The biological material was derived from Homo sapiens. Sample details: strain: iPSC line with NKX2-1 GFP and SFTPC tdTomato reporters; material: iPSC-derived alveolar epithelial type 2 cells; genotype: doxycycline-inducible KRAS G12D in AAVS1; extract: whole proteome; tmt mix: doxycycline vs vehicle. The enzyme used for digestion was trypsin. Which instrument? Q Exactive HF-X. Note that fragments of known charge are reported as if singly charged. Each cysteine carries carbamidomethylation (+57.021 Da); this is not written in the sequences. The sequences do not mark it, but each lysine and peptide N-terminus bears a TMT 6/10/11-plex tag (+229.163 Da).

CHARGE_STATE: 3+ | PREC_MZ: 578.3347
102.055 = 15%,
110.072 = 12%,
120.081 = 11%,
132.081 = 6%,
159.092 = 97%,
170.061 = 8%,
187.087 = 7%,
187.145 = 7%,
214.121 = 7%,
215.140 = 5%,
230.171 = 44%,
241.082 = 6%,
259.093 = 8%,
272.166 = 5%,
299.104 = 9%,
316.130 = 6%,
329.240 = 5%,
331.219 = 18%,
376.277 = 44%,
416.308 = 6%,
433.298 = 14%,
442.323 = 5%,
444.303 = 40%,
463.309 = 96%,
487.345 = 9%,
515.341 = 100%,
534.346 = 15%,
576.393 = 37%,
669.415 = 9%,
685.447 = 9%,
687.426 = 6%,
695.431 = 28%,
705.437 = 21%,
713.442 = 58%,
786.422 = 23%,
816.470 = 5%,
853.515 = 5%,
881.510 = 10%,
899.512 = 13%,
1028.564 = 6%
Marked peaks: y1 +K 376.277, y2 +S 463.309, y3 +L 576.393, y4 +E 705.437, b1 +T 331.219, b2 +L 444.303, b3 +A 515.341, b5 +PT 713.442, b7 +WE 1028.564, y4-H2O 687.426, y5-H2O 816.470, b5-H2O 695.431, b6-H2O 881.510, a2 416.308, a3 487.345, a5 685.447, EE-H2O internal 241.082, EE internal 259.093, WE internal 316.130, imm E 102.055, imm W 159.092, cleaved tag 230.171
ID: TLAPTWEELSK - 99%
Molecular formula: C74[13C]8H131N15[15N]2O23
Theoretical neutral mass: 1731.9813 Da
Mass error: +0.6 ppm
Share of listed intensity explained: 80%
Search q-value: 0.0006
Protein: Thioredoxin domain-containing protein 5 (TXNDC5, Q8NBS9)
Protein's organism: Homo sapiens
Observed mass: 1731.982 Da
Order taken from the database: P4-T5, W6-E7